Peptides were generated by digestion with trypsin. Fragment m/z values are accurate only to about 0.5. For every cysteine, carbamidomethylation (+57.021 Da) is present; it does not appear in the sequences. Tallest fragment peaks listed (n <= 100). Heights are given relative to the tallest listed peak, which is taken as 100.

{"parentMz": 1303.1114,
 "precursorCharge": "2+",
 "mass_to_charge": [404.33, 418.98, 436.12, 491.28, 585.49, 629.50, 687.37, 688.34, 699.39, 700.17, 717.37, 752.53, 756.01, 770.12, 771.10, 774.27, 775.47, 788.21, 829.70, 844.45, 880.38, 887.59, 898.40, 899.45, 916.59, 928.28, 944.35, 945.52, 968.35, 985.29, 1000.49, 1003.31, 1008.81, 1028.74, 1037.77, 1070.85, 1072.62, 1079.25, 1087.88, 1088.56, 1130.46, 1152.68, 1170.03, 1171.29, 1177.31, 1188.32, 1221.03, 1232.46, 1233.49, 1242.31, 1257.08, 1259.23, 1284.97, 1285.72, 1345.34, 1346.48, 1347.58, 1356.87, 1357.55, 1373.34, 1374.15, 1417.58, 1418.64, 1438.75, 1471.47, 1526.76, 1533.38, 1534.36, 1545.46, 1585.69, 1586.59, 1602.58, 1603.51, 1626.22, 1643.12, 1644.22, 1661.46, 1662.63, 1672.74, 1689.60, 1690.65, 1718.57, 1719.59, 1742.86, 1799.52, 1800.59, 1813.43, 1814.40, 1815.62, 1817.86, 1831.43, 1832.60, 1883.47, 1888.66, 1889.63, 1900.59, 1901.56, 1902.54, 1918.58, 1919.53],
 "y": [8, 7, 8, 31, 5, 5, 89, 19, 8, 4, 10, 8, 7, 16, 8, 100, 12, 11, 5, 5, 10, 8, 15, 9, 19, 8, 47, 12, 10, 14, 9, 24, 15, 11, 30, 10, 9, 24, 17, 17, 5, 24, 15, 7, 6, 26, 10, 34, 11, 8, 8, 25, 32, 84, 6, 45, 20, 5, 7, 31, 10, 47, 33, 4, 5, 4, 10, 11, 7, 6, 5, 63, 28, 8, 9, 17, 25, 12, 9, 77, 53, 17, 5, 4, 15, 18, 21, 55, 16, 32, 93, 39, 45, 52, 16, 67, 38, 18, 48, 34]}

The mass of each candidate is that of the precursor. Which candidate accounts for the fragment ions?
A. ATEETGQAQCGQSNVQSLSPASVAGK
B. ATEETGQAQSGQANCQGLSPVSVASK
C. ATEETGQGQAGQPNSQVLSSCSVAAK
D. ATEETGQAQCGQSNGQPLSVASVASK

Option B: ATEETGQAQSGQANCQGLSPVSVASK.

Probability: 99%
Identified fragments: 491.28 y5, 687.37 y7, 688.34 y7 13C, 717.37 b7, 770.12 b8-H2O, 774.27 y8, 788.21 b8, 887.59 y9, 898.40 b9-H2O, 899.45 b9-H2O 13C, 944.35 y10, 945.52 y10 13C, 985.29 b10-H2O, 1003.31 b10, 1008.81 y20++, 1072.62 y11, 1087.88 y22++, 1152.68 y23++, 1171.29 b12-NH3, 1188.32 b12, 1232.46 y12, 1233.49 y12 13C, 1242.31 b13-NH3, 1259.23 b13, 1345.34 a14, 1346.48 y13, 1347.58 y13 13C, 1373.34 b14, 1374.15 b14 13C, 1417.58 y14, 1418.64 y14 13C, 1533.38 b15, 1534.36 b15 13C, 1545.46 y15, 1585.69 y16-NH3, 1586.59 y16-NH3 13C, 1602.58 y16, 1603.51 y16 13C, 1661.46 b16, 1662.63 b16 13C, 1689.60 y17, 1690.65 y17 13C, 1718.57 b17, 1719.59 b17 13C, 1800.59 y18-NH3, 1817.86 y18, 1831.43 b18, 1832.60 b18 13C, 1888.66 y19, 1889.63 y19 13C, 1900.59 b19-H2O, 1901.56 b19-H2O 13C, 1918.58 b19, 1919.53 b19 13C